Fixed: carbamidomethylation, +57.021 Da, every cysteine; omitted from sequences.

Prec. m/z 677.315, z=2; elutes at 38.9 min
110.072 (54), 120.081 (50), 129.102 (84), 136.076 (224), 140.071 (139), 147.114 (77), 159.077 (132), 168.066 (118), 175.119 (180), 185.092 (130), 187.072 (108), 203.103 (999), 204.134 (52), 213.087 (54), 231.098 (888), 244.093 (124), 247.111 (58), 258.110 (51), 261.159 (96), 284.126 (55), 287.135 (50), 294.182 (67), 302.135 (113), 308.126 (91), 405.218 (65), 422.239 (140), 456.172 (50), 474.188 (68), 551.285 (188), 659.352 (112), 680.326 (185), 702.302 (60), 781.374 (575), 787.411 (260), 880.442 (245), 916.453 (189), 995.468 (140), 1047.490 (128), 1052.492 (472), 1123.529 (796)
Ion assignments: 120.081 imm F, 129.102 y1-H2O, 147.114 y1, 203.103 a2, 213.087 b2-H2O, 231.098 b2, 244.093 int(AGD), 258.110 int(EQ), 284.126 b3-H2O, 294.182 y2, 302.135 b3, 405.218 y3-NH3, 422.239 y3, 456.172 b5-H2O, 474.188 b5, 551.285 y4, 680.326 y5, 781.374 y6, 880.442 y7, 995.468 y8, 1052.492 y9, 1123.529 y10
Proposed peptides:
  TEAGDVTEEQFK	very high, 99%
Chemical formula: C57H88N14O24
Calculated mass: 1352.6096 Da
Bonds covered: 10 of 11
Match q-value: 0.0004
Organism: Danio rerio
Measured neutral mass: 1352.615 Da
Cleavage: one end was not made by the enzyme
Residues whose order the peaks leave open: T1-E2

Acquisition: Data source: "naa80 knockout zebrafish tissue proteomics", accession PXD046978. In terms of species, the sample is from Danio rerio. Experimental condition: material: gut; genotype: wild type. Proteins were digested with trypsin. Spectra were recorded on Orbitrap Exploris 480 using HCD fragmentation.